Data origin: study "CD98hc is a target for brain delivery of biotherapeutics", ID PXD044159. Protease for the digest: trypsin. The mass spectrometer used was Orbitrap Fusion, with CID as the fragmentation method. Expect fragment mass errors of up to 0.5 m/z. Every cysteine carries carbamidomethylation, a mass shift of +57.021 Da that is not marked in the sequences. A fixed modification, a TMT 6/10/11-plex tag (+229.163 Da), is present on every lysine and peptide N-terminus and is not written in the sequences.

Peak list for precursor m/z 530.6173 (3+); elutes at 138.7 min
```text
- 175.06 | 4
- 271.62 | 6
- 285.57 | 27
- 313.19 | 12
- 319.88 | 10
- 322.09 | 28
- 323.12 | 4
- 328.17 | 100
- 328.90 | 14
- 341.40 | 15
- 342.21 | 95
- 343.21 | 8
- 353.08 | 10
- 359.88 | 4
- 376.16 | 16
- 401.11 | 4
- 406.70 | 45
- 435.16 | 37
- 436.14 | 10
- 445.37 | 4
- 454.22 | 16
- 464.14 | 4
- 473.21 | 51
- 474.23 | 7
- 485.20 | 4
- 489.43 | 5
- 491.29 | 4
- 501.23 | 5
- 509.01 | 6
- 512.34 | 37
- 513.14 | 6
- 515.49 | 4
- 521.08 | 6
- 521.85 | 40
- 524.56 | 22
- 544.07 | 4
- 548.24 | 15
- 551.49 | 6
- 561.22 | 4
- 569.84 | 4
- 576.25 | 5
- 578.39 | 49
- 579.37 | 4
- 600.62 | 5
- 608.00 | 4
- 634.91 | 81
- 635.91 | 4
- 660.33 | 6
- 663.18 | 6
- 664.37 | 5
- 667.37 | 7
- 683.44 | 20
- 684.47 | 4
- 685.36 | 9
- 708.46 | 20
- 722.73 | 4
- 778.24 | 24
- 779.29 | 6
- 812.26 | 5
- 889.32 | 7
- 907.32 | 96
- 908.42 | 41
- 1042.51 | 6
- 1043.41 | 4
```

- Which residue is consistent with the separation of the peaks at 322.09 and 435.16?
  The gap is 113.07, which matches leucine or isoleucine (L/I), residue mass 113.08.

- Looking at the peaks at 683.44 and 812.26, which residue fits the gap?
  That is a gap of 128.82, so it matches glutamate (E) (residue mass 129.04).

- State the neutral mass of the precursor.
  The calculation (m/z − 1.00728) × 3 returns 1588.830 Da.

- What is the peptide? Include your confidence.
  ENPIEDDLIFR
Assignment confidence: almost certain
Runners-up: none close

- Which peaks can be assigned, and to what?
  907.32 = y7 | 342.21 = b4++ | 634.91 = b9++ | 473.21 = b2 | 578.39 = b8++ | 406.70 = b5++ | 908.42 = y7 13C | 521.85 = b7++ | 435.16 = y3 | 322.09 = y2 | 285.57 = b3++ | 778.24 = y6 | 524.56 = p-H2O+++ | 708.46 = b10++ | 683.44 = b4 | 454.22 = y7++ | 548.24 = y4 | 436.14 = y3 13C | 889.32 = y7-H2O | 474.23 = b2 13C | 1042.51 = b7 | 779.29 = y6 13C | 663.18 = y5 | 812.26 = b5 | 684.47 = b4 13C | 175.06 = y1 | 464.14 = b6++ | 1043.41 = b7 13C

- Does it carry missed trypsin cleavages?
  There are none.

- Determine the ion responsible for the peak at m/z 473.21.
  The ion b2 accounts for m/z 473.21: the first 2 residues (EN), charge 1+.

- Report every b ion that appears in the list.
  b2, b3, b4, b5, b6, b7, b8, b9 and b10.